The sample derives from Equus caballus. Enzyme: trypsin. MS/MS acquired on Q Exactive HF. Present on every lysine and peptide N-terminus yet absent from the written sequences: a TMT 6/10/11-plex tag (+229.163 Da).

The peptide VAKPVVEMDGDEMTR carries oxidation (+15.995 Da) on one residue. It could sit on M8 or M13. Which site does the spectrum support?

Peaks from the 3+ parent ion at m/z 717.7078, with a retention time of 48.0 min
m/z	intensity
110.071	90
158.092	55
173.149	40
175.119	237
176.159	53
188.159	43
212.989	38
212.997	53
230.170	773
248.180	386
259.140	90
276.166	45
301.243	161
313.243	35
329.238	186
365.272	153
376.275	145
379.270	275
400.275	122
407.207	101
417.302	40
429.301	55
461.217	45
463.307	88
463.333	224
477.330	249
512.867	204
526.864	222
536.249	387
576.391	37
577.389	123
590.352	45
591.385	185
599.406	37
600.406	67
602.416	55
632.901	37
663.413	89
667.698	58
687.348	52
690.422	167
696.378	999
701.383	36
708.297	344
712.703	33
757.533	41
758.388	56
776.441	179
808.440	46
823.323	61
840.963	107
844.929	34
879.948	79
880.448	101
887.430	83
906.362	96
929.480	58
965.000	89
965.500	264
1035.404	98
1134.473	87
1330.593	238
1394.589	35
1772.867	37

With the modification at M8, the peptide reads VAKPVVEM(ox)DGDEMTR. When tested against y3 at 407.207, y4 at 536.249 and y6 at 708.297, the placement at M8 holds and the placement at M13 does not.

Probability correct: 99%
Peak assignments: y1-NH3 158.092, y1 175.119, cleaved tag 230.170, y2-NH3 259.140, y2 276.166, a1 301.243, b1 329.238, b3++ 379.270, b2 400.275, y3 407.207, b5++ 477.330, b6++ 526.864, y4 536.249, b7++ 591.385, parent-CH4SO+++ 696.378, y6 708.297, b3 757.533, b11++ 808.440, y7 823.323, y8-CH4SO 906.362, b13-H2O++ 929.480, y9-CH4SO 1035.404, y10-CH4SO 1134.473, y12-CH4SO 1330.593, y12 1394.589